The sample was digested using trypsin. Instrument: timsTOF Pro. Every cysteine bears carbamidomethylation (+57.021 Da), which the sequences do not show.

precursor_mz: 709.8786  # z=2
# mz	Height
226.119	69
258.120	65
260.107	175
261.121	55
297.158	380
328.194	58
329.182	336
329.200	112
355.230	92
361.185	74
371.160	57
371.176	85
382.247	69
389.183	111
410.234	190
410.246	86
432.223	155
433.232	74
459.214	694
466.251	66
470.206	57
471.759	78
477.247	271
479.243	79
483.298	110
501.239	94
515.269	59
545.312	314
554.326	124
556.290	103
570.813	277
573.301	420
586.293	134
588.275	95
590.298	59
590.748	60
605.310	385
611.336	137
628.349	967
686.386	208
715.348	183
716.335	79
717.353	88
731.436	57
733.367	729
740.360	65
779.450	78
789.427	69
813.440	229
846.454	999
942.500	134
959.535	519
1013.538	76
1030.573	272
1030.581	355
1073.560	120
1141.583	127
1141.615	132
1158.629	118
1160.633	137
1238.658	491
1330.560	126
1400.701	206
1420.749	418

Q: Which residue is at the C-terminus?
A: Lysine, i.e. K.

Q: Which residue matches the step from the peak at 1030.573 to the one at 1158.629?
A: Measured gap 128.056 versus residue mass 128.059: a match to glutamine (Q).

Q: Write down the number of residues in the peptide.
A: Number of residues: 12.

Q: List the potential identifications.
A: YPQAIIQQMQAK
Match probability: 0.99
Alternatives: none

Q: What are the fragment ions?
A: 846.454 y7 | 628.349 y11^2 | 733.367 y6 | 959.535 y8 | 1238.658 y11-NH3 | 573.301 b5 | 605.310 y5 | 297.158 int(PQA) | 329.182 y3-NH3 | 545.312 a5 | 1030.573 y9 | 477.247 y4 | 686.386 b6 | 260.107 int(QM) | 942.500 b8 | 1141.615 y10-NH3 | 1073.560 b9 | 1158.629 y10 | 389.183 b3 | 588.275 y5-NH3 | 371.176 b3-H2O | 716.335 y6-NH3 | 471.759 y8-NH3^2 | 1013.538 y9-NH3 | 361.185 a3 | 226.119 int(PQ) | 261.121 b2

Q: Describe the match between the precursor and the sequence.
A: The deviation from the calculated m/z of 709.8767 is +2.7 ppm.

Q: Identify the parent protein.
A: Stomatin/prohibitin-related protein (CCNA_02619, A0A0H3CA87), residues 215 to 226.